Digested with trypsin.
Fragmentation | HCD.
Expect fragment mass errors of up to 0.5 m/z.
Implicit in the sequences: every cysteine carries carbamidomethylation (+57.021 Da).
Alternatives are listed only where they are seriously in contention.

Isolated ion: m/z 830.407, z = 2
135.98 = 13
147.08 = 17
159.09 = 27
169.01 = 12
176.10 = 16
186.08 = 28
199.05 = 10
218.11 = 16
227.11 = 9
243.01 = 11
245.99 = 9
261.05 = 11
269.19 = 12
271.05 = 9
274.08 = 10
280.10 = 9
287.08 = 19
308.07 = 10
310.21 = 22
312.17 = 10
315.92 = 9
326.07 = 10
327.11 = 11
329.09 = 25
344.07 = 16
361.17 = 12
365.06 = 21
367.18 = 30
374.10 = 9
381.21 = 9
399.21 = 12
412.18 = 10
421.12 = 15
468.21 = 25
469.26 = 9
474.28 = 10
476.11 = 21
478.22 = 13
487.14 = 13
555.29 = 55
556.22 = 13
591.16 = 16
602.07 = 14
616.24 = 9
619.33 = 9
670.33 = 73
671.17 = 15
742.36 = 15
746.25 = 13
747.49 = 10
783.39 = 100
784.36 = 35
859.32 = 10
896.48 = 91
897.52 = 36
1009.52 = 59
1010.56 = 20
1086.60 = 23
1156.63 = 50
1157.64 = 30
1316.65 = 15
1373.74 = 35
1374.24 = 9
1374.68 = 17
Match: TGQGCFLIIDSTGYK
Confidence: very high
Mods: only the fixed ones | Molecular formula: C73H114N18O24S | Share of listed intensity explained: 67% | Backbone bonds with an ion: 13 of 14 | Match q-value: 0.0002
Marked peaks: immonium Y 135.98 | y1 147.08 | b2 159.09 | b3-H2O 269.19 | b3 287.08 | y2 310.21 | b4-H2O 326.07 | b4-NH3 327.11 | b4 344.07 | y3 367.18 | y4 468.21 | y4 M+1 469.26 | a5 476.11 | b5-NH3 487.14 | y5 555.29 | y5 M+1 556.22 | y6 670.33 | y6 M+1 671.17 | b7-H2O 746.25 | y7 783.39 | y7 M+1 784.36 | b8-H2O 859.32 | y8 896.48 | y8 M+1 897.52 | y9 1009.52 | y9 M+1 1010.56 | y10 1156.63 | y10 M+1 1157.64 | y11 1316.65 | y12 1373.74